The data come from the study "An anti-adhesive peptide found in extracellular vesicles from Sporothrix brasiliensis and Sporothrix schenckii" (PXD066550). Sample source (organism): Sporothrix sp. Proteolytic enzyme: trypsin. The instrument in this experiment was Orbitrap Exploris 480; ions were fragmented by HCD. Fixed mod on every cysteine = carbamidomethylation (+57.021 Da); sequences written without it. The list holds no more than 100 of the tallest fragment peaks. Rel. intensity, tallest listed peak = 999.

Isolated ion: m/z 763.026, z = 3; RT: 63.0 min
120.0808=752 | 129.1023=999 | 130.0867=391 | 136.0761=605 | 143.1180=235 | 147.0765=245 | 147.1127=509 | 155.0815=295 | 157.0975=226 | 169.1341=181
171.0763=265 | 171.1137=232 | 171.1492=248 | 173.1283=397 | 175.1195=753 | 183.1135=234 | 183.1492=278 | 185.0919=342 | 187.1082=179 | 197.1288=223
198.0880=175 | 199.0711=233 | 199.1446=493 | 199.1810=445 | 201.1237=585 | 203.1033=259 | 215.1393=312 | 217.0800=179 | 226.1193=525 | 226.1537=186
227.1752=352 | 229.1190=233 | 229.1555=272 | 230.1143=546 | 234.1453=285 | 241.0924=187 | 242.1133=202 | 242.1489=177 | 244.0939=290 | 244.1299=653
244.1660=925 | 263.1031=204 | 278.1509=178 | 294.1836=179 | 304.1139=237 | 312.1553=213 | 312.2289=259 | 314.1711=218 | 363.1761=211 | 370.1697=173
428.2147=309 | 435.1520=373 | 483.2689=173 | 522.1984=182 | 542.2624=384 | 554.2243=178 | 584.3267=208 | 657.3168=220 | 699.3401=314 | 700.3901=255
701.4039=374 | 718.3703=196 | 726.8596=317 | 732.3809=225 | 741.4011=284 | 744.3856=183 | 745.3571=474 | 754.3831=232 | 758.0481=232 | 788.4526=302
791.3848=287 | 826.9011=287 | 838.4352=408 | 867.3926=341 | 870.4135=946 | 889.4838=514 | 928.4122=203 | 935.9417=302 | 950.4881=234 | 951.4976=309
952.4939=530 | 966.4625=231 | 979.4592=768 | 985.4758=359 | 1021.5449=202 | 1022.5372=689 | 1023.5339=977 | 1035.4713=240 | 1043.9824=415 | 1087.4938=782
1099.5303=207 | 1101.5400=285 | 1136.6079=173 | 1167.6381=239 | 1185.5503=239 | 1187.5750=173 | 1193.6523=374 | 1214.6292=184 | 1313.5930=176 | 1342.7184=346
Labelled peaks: y1 +R = 175.1195; y12^2+ = 726.8596; y13^2+ +E = 791.3848; y14^2+ +A = 826.9011; y15^2+ +S = 870.4135; y16^2+ +M = 935.9417; y17^2+ +S = 979.4592; y18^2+ +E = 1043.9824; y19^2+ +S = 1087.4938; b2 +IS = 201.1237; y18-17^2+ = 1035.4713; b2-18 = 183.1135; b3-18 = 312.1553; a2 = 173.1283; int SES = 304.1139; Imm-Y = 136.0761
Assignment: ISESMSAEVYSVDENSDLRR
Est. probability: 90%
Competing matches: -
Modifications: none
Formula: C93H151N27O38S
Calculated mass: 2286.0434 Da
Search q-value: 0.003
From protein: V-type proton ATPase subunit a (VPH1, A0ABP0AWR9)
Residues: 267-286
Neutral mass: 2286.056 Da
Stretches of unproven order: V9-R19